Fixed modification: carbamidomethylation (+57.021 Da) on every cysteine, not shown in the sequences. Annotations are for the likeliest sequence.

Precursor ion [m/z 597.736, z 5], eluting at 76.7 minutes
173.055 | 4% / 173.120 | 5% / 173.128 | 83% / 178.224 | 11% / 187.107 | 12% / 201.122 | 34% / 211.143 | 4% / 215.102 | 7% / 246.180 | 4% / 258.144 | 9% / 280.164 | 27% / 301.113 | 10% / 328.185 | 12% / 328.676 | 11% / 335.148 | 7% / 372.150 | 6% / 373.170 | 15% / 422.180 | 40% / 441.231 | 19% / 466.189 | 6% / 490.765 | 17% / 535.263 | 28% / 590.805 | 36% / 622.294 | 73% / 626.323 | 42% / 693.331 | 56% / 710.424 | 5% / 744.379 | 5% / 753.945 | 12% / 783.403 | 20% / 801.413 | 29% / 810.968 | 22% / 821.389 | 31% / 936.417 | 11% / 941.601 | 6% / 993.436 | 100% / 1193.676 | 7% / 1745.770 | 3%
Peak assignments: 246.180 [y2], 941.601 [y9], 1193.676 [y11], 710.424 [y13++], 753.945 [y14++], 810.968 [y15++], 328.676 [b5++], 441.231 [b7++], 490.765 [b8++], 590.805 [b10++], 626.323 [b11++], 783.403 [b14++]
Possible peptides: {"RRLDDPQVAEALNSLLDHADLLAVLVK": "90%"}
Monoisotopic mass: 2983.6455 Da; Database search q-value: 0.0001; Residues the ladder does not order: R1-D5, P6-Q7, A9-E10, D17-H18, A19-L25, V26-K27

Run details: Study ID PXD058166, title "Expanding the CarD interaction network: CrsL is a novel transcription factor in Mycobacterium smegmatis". The material is from Mycolicibacterium smegmatis. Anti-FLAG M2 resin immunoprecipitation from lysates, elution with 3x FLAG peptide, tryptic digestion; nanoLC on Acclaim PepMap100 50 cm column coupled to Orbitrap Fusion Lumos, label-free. The sample: material: cells; genotype: ApeB-FLAG; treatment: anhydrotetracycline induction; dose: 10 ng/mL anhydrotetracycline; time: stationary phase (24 h); medium: Middlebrook 7H9 with 0.2% glycerol and 0.05% Tween 80; extract: anti-FLAG immunoprecipitation eluate. Digested with trypsin. MS instrument: Orbitrap Fusion Lumos | fragmentation: HCD.